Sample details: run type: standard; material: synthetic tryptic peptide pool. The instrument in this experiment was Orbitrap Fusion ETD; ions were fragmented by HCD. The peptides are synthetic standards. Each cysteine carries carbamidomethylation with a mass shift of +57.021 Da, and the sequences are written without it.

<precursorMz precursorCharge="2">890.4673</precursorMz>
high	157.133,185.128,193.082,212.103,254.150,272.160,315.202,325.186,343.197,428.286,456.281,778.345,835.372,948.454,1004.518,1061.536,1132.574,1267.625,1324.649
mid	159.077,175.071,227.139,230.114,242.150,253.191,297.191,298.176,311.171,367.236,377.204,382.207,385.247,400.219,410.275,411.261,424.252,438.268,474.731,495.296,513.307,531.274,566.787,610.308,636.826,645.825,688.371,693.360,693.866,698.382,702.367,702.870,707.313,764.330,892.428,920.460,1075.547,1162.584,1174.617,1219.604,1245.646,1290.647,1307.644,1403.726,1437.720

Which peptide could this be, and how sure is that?
- LASALGPSQEQHAILASS [0.99]

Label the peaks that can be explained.
193.082: y2
377.204: y4
698.382: y7
1267.625: y12
1324.649: y13
1437.720: y14
185.128: b2
272.160: b3
343.197: b4
456.281: b5
513.307: b6
1219.604: b12
610.308: b12++
1290.647: b13
645.825: b13++
1403.726: b14
702.367: b14++
175.071: y2-H2O
254.150: b3-H2O
325.186: b4-H2O
438.268: b5-H2O
495.296: b6-H2O
636.826: b13-H2O++
693.360: b14-H2O++
157.133: a2
315.202: a4
428.286: a5
159.077: internal-AS
212.103: internal-ASA-H2O
230.114: internal-ASA
242.150: internal-ALG
385.247: internal-ILAS
707.313: internal-PSQEQH
693.866: b14-H2O++ 13C
702.870: b14++ 13C

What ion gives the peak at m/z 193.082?
m/z 193.082 = y2; the last 2 residues (SS), charge 1+.